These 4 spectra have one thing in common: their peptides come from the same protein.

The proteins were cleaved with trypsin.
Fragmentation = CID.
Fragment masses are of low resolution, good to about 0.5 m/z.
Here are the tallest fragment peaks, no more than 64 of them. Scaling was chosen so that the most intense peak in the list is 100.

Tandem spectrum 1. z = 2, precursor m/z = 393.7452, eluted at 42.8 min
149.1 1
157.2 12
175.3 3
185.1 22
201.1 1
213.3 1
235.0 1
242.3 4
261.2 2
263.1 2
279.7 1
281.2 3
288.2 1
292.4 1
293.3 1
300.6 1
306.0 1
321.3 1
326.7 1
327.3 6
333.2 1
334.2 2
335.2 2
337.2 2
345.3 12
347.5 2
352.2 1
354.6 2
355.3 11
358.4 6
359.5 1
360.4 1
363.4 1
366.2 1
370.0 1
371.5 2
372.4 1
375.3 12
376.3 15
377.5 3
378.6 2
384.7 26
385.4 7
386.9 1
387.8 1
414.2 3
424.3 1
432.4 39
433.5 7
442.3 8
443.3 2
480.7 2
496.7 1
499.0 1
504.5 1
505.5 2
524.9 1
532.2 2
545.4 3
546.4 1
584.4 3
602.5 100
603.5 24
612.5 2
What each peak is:
  602.5 y6
  432.4 y4
  384.7 precursor-H2O++
  603.5 y6 13C
  185.1 b2
  157.2 y1-H2O or a2
  345.3 y3
  355.3 b4
  442.3 b5
  433.5 y4 13C
  358.4 y7++
  242.3 b3
  175.3 y1
  584.4 y6-H2O
  545.4 y5
  443.3 b5 13C
  546.4 y5 13C
Call: ALGLSGLR (99%)

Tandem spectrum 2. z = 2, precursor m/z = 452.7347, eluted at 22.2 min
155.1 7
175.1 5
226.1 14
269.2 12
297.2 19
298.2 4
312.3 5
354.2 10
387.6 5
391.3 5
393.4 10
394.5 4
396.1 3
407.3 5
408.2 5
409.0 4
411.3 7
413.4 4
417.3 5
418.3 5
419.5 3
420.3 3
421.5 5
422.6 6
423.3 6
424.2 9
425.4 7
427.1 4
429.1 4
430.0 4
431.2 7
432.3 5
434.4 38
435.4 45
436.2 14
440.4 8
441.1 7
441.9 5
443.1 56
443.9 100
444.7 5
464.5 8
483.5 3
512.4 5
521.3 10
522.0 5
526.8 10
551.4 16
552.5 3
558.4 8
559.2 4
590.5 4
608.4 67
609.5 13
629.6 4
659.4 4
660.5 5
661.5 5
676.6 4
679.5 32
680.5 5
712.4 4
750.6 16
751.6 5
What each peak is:
  443.9 precursor-H2O++
  608.4 y6
  679.5 y7
  297.2 b4
  551.4 y5
  750.6 y8
  226.1 b3
  609.5 y6 13C
  269.2 a4
  393.4 y3
  354.2 b5
  464.5 y4
  155.1 b2
  423.3 b6-H2O
  680.5 y7 13C
  175.1 y1
  512.4 b7
  751.6 y8 13C
  659.4 b8
  712.4 b9-H2O
  552.5 y5 13C
Call: GPAAGSAFAR (99%)

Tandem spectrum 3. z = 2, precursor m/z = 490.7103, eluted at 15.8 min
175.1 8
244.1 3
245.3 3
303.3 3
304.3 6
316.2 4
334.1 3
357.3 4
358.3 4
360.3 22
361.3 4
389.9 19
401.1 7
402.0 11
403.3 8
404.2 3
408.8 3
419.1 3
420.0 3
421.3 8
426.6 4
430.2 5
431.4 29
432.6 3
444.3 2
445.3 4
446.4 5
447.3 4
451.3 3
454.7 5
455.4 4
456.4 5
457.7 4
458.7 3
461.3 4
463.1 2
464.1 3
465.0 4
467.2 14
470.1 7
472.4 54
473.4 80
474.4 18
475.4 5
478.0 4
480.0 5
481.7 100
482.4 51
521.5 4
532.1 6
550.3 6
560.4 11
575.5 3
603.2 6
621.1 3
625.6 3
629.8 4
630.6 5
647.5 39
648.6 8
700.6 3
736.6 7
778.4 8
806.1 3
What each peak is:
  481.7 precursor-H2O++
  647.5 y6
  431.4 y4
  360.3 y3
  389.9 y7++
  560.4 y5
  403.3 b4-H2O
  648.6 y6 13C
  421.3 b4
  550.3 b5
  316.2 b3-H2O
  361.3 y3 13C
  303.3 y2
Call: DSMSEAGQR (99%)

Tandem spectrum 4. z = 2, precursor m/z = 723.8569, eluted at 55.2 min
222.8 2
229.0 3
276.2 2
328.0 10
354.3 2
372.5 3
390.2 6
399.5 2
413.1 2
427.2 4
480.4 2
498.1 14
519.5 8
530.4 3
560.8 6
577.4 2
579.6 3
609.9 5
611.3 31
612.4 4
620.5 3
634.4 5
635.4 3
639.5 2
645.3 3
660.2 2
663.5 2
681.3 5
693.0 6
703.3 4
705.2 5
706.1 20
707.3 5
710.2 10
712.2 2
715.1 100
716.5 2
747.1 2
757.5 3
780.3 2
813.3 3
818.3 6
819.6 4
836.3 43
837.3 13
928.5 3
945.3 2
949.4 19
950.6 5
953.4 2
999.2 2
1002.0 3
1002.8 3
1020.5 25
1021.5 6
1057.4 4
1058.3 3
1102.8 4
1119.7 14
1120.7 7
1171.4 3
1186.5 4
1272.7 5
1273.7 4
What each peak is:
  715.1 precursor-H2O++
  836.3 y7
  611.3 b6
  1020.5 y9
  949.4 y8
  498.1 b5
  1119.7 y10
  837.3 y7 13C
  328.0 b3
  519.5 y4
  1120.7 y10 13C
  818.3 y7-H2O
  1021.5 y9 13C
  390.2 y3
  634.4 y5
  1272.7 b12
  609.9 y11++
  950.6 y8 13C
  703.3 y6-H2O
  427.2 b4
  1057.4 b10
  612.4 b6 13C
  1273.7 b12 13C
  1058.3 b10 13C
  229.0 b2
  928.5 b9
  480.4 b5-H2O
  276.2 y2
Call: DLVVAIDSDENTR (99%)

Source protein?
Uncharacterized protein (SAMN02745229_04124, A0A1M6GQI3, Butyrivibrio fibrisolvens).

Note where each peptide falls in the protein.
DSMSEAGQR (130-138), GPAAGSAFAR (320-329), ALGLSGLR (355-362), DLVVAIDSDENTR (817-829).

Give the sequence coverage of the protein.
40 of its 1223 residues (3%).